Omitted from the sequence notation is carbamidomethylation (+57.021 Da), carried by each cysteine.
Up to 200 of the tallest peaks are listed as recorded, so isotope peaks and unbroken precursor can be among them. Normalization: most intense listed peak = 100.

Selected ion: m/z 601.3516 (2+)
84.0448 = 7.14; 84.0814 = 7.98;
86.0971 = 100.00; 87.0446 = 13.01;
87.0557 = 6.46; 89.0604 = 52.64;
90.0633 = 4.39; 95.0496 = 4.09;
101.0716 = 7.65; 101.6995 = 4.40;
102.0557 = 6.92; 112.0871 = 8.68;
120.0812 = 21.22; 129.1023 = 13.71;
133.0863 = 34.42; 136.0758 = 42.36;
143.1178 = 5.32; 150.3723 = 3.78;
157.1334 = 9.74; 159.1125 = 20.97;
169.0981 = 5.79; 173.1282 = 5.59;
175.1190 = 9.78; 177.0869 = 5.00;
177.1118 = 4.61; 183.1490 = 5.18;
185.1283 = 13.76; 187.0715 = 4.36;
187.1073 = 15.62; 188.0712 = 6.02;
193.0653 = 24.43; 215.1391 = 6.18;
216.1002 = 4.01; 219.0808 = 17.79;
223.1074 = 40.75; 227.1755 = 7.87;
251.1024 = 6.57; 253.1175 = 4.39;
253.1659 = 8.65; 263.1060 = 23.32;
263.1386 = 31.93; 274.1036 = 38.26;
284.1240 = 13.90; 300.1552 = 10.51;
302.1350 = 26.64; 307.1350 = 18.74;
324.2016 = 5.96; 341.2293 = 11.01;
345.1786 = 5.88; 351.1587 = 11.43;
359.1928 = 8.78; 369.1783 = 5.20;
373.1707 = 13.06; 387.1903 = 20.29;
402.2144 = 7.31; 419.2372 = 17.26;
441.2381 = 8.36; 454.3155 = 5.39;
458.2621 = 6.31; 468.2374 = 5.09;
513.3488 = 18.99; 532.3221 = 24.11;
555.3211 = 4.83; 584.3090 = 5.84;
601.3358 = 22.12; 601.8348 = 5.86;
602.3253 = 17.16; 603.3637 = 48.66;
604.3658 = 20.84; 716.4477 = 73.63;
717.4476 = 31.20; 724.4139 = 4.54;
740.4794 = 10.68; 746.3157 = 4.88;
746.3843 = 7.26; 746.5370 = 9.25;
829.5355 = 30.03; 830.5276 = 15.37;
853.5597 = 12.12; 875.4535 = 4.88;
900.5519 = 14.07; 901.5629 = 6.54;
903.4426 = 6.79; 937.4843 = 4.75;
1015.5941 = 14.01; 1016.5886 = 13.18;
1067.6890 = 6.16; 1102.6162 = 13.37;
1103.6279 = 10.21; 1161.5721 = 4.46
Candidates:
- VSDALLAIRPF - high
Mods: none
Chemical formula: C56H92N14O15
Theoretical neutral mass: 1200.6867 Da
Precursor error: +1.7 ppm
Explained intensity: 52%
Neutral mass: 1200.689 Da
Peptide ends: one end was not made by the enzyme
Interpreted peaks: 86.0971 immonium L/I | 716.4477 y6 | 603.3637 y5 | 274.1036 int. SDA | 263.1386 y2 | 717.4476 y6 13C | 829.5355 y7 | 302.1350 b3 | 532.3221 y4 | 120.0812 immonium F | 159.1125 a2 | 604.3658 y5 13C | 419.2372 y3 | 187.1073 b2 | 900.5519 y8 | 1015.5941 y9 | 284.1240 b3-H2O | 185.1283 int. AL | 1102.6162 y10 | 1016.5886 y9 13C | 373.1707 b4 | 341.2293 int. AIR | 300.1552 int. DAL | 1103.6279 y10 13C | 157.1334 int. AL-CO | 112.0871 immonium R-NH3 | 227.1755 int. LL | 402.2144 y3-NH3 | 901.5629 y8 13C | 345.1786 a4 | 169.0981 b2-H2O | 454.3155 int. LAIR | 468.2374 b5-H2O | 187.0715 int. DA

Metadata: The sample is from Toxoplasma gondii RH. The study identifies interaction partners of the Toxoplasma gondii protein VMP1. Anti-HA immunoprecipitates from parasites expressing auxin-degradable, HA-tagged VMP1 (not treated with auxin) were compared with immunoprecipitates from the untagged parental line, in three experiments each. Recorded for this sample: strain: RH TIR1; material: tachyzoites grown in human foreskin fibroblasts; genotype: parental (RHTIR1); treatment: no auxin (IAA); time: 48 h post-infection; extract: anti-HA immunoprecipitate. For digestion, trypsin was used. Data were collected with HCD fragmentation on Q Exactive HF.